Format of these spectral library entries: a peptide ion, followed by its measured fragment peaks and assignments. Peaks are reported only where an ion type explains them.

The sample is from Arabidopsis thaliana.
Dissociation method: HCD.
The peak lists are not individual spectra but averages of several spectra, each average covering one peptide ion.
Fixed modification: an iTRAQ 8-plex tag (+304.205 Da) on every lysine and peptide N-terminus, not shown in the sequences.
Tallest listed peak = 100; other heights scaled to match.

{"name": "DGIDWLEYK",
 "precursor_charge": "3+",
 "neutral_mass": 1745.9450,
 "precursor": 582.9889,
 "peak_list": [[102.055,14,"imm(E)"],[136.076,48,"imm(Y)"],[159.092,100,"imm(W)"],[305.210,9,"whole tag"],[420.236,31,"b1"],[451.314,47,"y1"],[477.257,28,"b2"],[562.347,17,"a3"],[590.342,14,"b3"],[614.379,13,"y2"],[705.368,86,"b4"],[743.423,6,"y3"],[863.455,10,"a5"],[891.448,10,"b5"]]}
ID confidence: 0.99

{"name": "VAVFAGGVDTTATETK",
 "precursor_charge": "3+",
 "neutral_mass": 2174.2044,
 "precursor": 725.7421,
 "peak_list": [[185.093,16,"int. TT-H2O"],[203.101,12,"int. TT"],[305.207,22,"whole tag"],[404.277,85,"b1"],[451.313,33,"y1"],[475.315,82,"b2"],[546.389,15,"a3"],[552.363,31,"y2"],[574.382,100,"b3"],[693.465,11,"a4"],[721.452,50,"b4"],[782.440,15,"y4"],[792.489,28,"b5"],[849.507,12,"b6"],[853.480,12,"y5"],[906.534,66,"b7"]]}
ID confidence: 0.99

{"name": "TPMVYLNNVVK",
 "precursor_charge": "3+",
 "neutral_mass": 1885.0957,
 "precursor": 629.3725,
 "peak_list": [[136.075,100,"imm(Y)"],[228.131,9,"int. LN"],[406.255,45,"b1"],[451.314,49,"y1"],[550.382,30,"y2"],[634.348,50,"b3"],[733.417,37,"b4"],[896.477,16,"b5"]]}
ID confidence: 0.99